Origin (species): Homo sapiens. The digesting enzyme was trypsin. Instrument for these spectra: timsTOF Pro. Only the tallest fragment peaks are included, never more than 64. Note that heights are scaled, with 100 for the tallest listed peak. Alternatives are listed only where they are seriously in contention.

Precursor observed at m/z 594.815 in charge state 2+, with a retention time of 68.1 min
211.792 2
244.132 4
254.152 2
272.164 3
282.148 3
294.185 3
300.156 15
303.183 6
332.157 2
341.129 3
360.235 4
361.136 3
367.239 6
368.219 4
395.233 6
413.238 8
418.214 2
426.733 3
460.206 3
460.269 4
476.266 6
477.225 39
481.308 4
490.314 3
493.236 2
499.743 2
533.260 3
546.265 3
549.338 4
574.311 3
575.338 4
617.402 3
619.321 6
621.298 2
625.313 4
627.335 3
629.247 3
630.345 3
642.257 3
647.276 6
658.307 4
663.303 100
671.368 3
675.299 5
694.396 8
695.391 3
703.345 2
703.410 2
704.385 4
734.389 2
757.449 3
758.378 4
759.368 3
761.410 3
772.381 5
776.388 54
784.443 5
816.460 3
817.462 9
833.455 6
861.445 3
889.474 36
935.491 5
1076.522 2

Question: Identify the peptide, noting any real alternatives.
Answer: EGLLLWC(+71.04)QR
P(correct): 99%

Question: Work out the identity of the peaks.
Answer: 477.23 -> y3, 663.30 -> y4, 332.16 -> y4++, 776.39 -> y5, 889.47 -> y6, 300.16 -> b3, 413.24 -> b4, 759.37 -> y5-NH3, 282.15 -> b3-H2O, 395.23 -> b4-H2O, 694.40 -> b6-H2O, 272.16 -> a3, 361.14 -> int(WC(+71.04))

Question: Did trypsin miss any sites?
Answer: No.

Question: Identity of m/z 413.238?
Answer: Peak m/z 413.238 -> b4: the first 4 residues (EGLL), charge 1+.